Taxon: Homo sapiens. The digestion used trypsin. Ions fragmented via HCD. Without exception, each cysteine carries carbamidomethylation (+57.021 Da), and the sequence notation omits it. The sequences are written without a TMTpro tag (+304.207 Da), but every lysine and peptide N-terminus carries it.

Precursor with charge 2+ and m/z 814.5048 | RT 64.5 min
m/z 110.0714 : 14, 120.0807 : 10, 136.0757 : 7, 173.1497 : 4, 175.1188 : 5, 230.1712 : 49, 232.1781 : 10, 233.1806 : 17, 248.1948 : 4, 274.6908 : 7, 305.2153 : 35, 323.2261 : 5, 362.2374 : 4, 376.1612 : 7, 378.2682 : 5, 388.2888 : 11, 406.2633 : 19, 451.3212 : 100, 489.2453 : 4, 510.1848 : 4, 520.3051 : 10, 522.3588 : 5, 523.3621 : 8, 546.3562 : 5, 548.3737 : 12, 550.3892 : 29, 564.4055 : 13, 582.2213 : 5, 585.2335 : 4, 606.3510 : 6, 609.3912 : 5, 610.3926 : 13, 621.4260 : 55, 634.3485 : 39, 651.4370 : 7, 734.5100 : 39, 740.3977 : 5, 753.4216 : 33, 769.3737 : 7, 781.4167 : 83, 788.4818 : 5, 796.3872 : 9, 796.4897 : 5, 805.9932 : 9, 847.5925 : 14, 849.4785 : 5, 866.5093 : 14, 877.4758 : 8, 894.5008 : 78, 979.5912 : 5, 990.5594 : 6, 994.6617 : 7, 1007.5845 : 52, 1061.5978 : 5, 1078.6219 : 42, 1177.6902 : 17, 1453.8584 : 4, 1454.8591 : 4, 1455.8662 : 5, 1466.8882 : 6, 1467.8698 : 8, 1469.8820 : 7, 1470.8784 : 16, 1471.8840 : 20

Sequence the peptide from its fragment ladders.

Neutral mass 1626.995 Da (precursor m/z 814.5048, 2+).

For the y series, read from the C-terminus and start from water plus a proton (19.018):
y1 451.3212: +432.3034 = K(+304.21)
y2 550.3892: +99.0680 = V
y3 621.4260: +71.0368 = A
y4 734.5100: +113.0840 = L/I
y5 847.5925: +113.0825 = L/I
y6 994.6617: +147.0692 = F
Remaining mass between the last y ion and MH+: 633.34 = residues left unassigned

The b series is read from the N-terminus and starts from a proton (1.007):
b1 406.2633: +405.2560 = T with the terminal +304.21
b2 520.3051: +114.0418 = N
b3 634.3485: +114.0434 = N
b4 781.4167: +147.0682 = F
b5 894.5008: +113.0841 = L/I
b6 1007.5845: +113.0837 = L/I
b7 1078.6219: +71.0374 = A
b8 1177.6902: +99.0683 = V
From the final b ion to the full peptide (MH+, water subtracted): 432.30 = K(+304.21)

For the matched peptide, TNNFIIAVK, the calculated mass is 1626.995 Da. Caveat: nothing in these steps tells L from I.

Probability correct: 99%
Peaks accounted for:
mz,ion
451.3212,y1
781.4167,b4
894.5008,b5
621.4260,y3
1007.5845,b6
1078.6219,b7
634.3485,b3
734.5100,y4
305.2153,tag ion
753.4216,a4
550.3892,y2
406.2633,b1
1177.6902,b8
847.5925,y5
866.5093,a5
520.3051,b2
120.0807,imm(F)
805.9932,parent-NH3++
877.4758,b5-NH3
376.1612,internal NNF
994.6617,y6
990.5594,b6-NH3
606.3510,a3
1061.5978,b7-NH3
979.5912,a6
378.2682,a1
489.2453,internal NNFI